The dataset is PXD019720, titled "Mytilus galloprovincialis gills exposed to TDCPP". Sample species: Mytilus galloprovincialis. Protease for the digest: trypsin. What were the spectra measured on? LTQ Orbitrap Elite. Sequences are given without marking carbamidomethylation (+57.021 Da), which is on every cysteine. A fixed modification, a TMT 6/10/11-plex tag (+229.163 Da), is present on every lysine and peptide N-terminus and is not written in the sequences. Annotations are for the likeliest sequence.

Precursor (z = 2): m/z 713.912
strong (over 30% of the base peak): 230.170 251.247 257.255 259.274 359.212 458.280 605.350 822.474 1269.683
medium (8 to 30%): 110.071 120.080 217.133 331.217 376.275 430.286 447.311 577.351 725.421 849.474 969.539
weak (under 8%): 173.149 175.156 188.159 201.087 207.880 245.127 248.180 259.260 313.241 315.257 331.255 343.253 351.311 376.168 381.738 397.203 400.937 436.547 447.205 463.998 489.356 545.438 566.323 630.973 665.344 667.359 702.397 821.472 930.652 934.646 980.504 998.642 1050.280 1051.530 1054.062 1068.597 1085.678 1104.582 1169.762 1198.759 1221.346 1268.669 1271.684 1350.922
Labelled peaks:
- 376.275: y1
- 447.311: y2
- 725.421: y4
- 822.474: y5
- 969.539: y6
- 1068.597: y7
- 359.212: b1
- 458.280: b2
- 605.350: b3
- 702.397: b4
- 849.474: b5
- 980.504: b6
- 331.217: a1
- 430.286: a2
- 577.351: a3
- 821.472: a5
- 217.133: FP-CO internal
- 245.127: FP internal
- 376.168: PFM internal
- 447.205: PFMA internal
- 120.080: F immonium
- 230.170: tag ion
Putative peptide: EVFPFMAK - 0.99
Modified residues: only the fixed ones | Molecular formula: C63[13C]8H109N11[15N]2O15S | Theoretical neutral mass: 1425.8096 Da | Cleavages seen: 7 of 7 | Protein: mannose-1-phosphate guanylyltransferase (MGAL_10B004499, A0A8B6H1F3) | Protein's organism: Mytilus galloprovincialis | Residues the ladder does not order: none